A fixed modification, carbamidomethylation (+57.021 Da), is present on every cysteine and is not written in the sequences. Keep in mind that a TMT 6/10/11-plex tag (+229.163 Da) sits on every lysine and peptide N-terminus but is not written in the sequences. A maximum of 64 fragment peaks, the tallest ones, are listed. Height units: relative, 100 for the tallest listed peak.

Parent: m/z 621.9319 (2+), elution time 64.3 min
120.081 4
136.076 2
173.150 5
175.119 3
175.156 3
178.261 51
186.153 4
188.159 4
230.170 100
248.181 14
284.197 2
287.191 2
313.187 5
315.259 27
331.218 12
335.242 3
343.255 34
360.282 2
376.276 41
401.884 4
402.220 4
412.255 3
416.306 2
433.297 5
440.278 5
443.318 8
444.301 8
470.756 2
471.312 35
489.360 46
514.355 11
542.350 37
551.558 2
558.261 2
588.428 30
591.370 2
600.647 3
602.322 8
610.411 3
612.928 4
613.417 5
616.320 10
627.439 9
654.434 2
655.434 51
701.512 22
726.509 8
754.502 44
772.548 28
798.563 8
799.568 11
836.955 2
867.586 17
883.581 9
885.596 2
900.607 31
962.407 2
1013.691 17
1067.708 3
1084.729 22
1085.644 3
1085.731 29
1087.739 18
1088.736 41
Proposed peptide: LQALVLK (very strong, 99%)
Chemical formula: C53[13C]8H109N11[15N]2O13
Precursor error: +1.3 ppm
Matched intensity: 65%
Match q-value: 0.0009
Taxon: Cricetulus griseus
Residues whose order the peaks leave open: none
Assigned peaks:
  376.276 y1
  489.360 y2
  588.428 y3
  701.512 y4
  772.548 y5
  900.607 y6
  343.255 b1
  471.312 b2
  542.350 b3
  655.434 b4
  754.502 b5
  867.586 b6
  883.581 y6-NH3
  315.259 a1
  443.318 a2
  514.355 a3
  627.439 a4
  726.509 a5
  612.928 prec-H2O++
  613.417 prec-NH3++
  284.197 internal ALV
  313.187 internal QAL
  412.255 internal QALV
  230.170 tag ion

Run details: The biological source of the sample is Cricetulus griseus. Proteolysis was carried out with trypsin. The spectra come from Orbitrap Fusion Lumos, and fragmentation was by HCD.